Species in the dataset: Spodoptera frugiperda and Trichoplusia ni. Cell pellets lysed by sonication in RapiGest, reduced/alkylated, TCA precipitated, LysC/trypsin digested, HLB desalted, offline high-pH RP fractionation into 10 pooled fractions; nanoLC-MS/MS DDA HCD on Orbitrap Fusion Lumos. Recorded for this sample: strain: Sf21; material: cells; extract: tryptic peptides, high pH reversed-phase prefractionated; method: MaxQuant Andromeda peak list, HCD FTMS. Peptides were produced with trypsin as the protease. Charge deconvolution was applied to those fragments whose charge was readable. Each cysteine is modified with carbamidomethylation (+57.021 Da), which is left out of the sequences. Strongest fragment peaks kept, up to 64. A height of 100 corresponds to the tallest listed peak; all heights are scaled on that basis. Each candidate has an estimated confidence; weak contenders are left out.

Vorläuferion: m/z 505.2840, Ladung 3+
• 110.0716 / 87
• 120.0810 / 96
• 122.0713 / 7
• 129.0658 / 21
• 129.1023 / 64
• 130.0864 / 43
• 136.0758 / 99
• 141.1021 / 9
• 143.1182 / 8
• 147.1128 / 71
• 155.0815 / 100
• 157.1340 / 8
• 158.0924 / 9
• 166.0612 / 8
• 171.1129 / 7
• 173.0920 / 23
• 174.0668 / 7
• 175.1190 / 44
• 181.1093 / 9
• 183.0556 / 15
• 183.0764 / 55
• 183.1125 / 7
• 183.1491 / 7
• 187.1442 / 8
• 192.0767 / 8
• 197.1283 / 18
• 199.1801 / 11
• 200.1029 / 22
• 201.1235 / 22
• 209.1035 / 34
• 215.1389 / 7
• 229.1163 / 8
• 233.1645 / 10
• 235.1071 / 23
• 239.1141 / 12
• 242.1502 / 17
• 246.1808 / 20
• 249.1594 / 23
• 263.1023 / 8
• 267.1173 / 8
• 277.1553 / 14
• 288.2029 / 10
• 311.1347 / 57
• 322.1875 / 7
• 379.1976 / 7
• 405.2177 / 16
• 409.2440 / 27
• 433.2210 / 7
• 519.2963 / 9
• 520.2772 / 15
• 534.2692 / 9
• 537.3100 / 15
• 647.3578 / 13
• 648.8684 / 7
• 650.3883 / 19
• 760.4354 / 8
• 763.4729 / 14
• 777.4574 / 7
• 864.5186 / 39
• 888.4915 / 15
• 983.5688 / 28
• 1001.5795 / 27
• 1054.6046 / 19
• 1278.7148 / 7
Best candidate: EAQLAHTLLQYVK (99%)
PTMs: none
Theoretical neutral mass: 1512.8300 Da
Precursor error: +0.1 ppm
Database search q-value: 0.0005
Measured neutral mass: 1512.830 Da
Stretches of unproven order: E1-A5, L9-Q10
Matched peaks:
• 110.0716 / 87 (imm H)
• 120.0810 / 96 (?)
• 122.0713 / 7 (?)
• 129.0658 / 21 (?)
• 129.1023 / 64 (y(1)-H2O)
• 130.0864 / 43 (y(1)-NH3)
• 136.0758 / 99 (imm Y)
• 141.1021 / 9 (?)
• 143.1182 / 8 (?)
• 147.1128 / 71 (y(1))
• 155.0815 / 100 (?)
• 157.1340 / 8 (?)
• 158.0924 / 9 (?)
• 166.0612 / 8 (?)
• 171.1129 / 7 (?)
• 173.0920 / 23 (a(2))
• 174.0668 / 7 (?)
• 175.1190 / 44 (?)
• 181.1093 / 9 (int(AH-CO))
• 183.0556 / 15 (?)
• 183.0764 / 55 (b(2)-H2O)
• 183.1125 / 7 (?)
• 183.1491 / 7 (?)
• 187.1442 / 8 (int(TL-CO))
• 192.0767 / 8 (?)
• 197.1283 / 18 (int(TL-H2O))
• 199.1801 / 11 (?)
• 200.1029 / 22 (int(AQ))
• 201.1235 / 22 (?)
• 209.1035 / 34 (int(AH))
• 215.1389 / 7 (int(TL))
• 229.1163 / 8 (?)
• 233.1645 / 10 (?)
• 235.1071 / 23 (?)
• 239.1141 / 12 (int(HT))
• 242.1502 / 17 (int(QL))
• 246.1808 / 20 (y(2))
• 249.1594 / 23 (?)
• 263.1023 / 8 (?)
• 267.1173 / 8 (?)
• 277.1553 / 14 (?)
• 288.2029 / 10 (?)
• 311.1347 / 57 (b(3)-H2O)
• 322.1875 / 7 (int(LAH))
• 379.1976 / 7 (?)
• 405.2177 / 16 (?)
• 409.2440 / 27 (y(3))
• 433.2210 / 7 (?)
• 519.2963 / 9 (y(4)-H2O)
• 520.2772 / 15 (y(4)-NH3)
• 534.2692 / 9 (?)
• 537.3100 / 15 (?)
• 647.3578 / 13 (?)
• 648.8684 / 7 (y(11)-NH3^2)
• 650.3883 / 19 (y(5))
• 760.4354 / 8 (?)
• 763.4729 / 14 (y(6))
• 777.4574 / 7 (?)
• 864.5186 / 39 (y(7))
• 888.4915 / 15 (?)
• 983.5688 / 28 (y(8)-H2O)
• 1001.5795 / 27 (y(8))
• 1054.6046 / 19 (y(9)-H2O)
• 1278.7148 / 7 (?)